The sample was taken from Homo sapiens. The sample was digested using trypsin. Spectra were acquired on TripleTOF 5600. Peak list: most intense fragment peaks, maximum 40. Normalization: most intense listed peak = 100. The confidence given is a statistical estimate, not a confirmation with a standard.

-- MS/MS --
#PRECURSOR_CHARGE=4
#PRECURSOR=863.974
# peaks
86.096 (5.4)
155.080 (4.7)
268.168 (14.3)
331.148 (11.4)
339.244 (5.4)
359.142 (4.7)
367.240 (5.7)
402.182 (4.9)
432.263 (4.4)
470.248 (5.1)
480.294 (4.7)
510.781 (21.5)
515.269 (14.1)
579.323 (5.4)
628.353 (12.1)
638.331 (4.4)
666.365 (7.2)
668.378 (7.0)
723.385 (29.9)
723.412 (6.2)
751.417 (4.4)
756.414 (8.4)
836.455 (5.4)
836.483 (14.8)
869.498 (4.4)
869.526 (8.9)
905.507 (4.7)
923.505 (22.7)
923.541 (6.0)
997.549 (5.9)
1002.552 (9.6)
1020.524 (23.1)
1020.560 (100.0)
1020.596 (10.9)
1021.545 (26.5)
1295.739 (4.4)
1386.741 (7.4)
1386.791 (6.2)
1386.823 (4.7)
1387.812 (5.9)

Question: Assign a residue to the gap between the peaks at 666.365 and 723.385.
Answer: Difference 57.020, in line with glycine (G) (residue mass 57.021).

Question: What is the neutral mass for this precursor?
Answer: Multiplying (m/z − 1.00728) by 4 gives a neutral mass of 3451.867 Da.

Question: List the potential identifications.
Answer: AMQALLQIQQGLQTLQTEAPGLVPSLGSFGISR [almost certain, 99%]

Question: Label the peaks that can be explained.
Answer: 1020.560 [y10], 723.385 [y7], 923.505 [y9], 510.781 [y10++], 268.168 [internal PGL], 515.269 [b5], 628.353 [b6], 331.148 [b3], 1002.552 [y10-H2O], 756.414 [b7], 666.365 [y6], 1386.791 [y14], 997.549 [b9], 367.240 [internal PGLV], 579.323 [y5], 86.096 [imm(L/I)], 836.455 [y8], 402.182 [b4], 905.507 [y9-H2O], 1295.739 [b12], 432.263 [y4], 869.498 [b8]

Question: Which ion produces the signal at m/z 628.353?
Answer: That's b6 at m/z 628.353, in other words the first 6 residues (AMQALL), charge 1+.

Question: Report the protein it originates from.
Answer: Ubiquilin-4 (UBQLN4, Q9NRR5), residues 465 to 497.